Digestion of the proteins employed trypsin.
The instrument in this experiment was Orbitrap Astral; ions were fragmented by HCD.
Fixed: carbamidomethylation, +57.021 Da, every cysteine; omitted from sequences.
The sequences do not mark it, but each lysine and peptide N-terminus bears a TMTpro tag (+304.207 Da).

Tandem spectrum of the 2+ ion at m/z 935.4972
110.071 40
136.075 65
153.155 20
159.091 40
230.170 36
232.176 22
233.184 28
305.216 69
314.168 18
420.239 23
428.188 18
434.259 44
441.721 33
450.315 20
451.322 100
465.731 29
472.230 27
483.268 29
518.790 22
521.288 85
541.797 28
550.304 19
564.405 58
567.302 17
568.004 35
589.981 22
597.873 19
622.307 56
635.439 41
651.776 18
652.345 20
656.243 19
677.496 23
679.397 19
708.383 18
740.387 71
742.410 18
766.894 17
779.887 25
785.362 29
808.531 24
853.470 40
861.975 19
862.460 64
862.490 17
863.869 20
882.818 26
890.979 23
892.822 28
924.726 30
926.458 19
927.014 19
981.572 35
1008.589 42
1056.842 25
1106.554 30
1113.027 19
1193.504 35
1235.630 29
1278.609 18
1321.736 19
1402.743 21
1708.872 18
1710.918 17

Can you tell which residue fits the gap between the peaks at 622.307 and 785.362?
The gap is 163.055, which matches tyrosine (Y), residue mass 163.063.

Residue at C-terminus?
Lysine, written K.

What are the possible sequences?
DSDYYNMLLK - 0.99

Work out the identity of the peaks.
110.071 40 ?
136.075 65 Y immonium
153.155 20 ?
159.091 40 ?
230.170 36 ?
232.176 22 ?
233.184 28 ?
305.216 69 whole tag
314.168 18 ?
420.239 23 b1
428.188 18 ?
434.259 44 ?
441.721 33 ?
450.315 20 ?
451.322 100 y1
465.731 29 ?
472.230 27 ?
483.268 29 ?
518.790 22 ?
521.288 85 ?
541.797 28 ?
550.304 19 ?
564.405 58 y2
567.302 17 ?
568.004 35 ?
589.981 22 ?
597.873 19 ?
622.307 56 b3
635.439 41 ?
651.776 18 ?
652.345 20 ?
656.243 19 ?
677.496 23 y3
679.397 19 ?
708.383 18 ?
740.387 71 ?
742.410 18 ?
766.894 17 ?
779.887 25 ?
785.362 29 b4
808.531 24 y4
853.470 40 ?
861.975 19 ?
862.460 64 ?
862.490 17 ?
863.869 20 ?
882.818 26 ?
890.979 23 ?
892.822 28 ?
924.726 30 ?
926.458 19 ?
927.014 19 ?
981.572 35 ?
1008.589 42 ?
1056.842 25 ?
1106.554 30 ?
1113.027 19 ?
1193.504 35 b7
1235.630 29 ?
1278.609 18 ?
1321.736 19 ?
1402.743 21 ?
1708.872 18 ?
1710.918 17 ?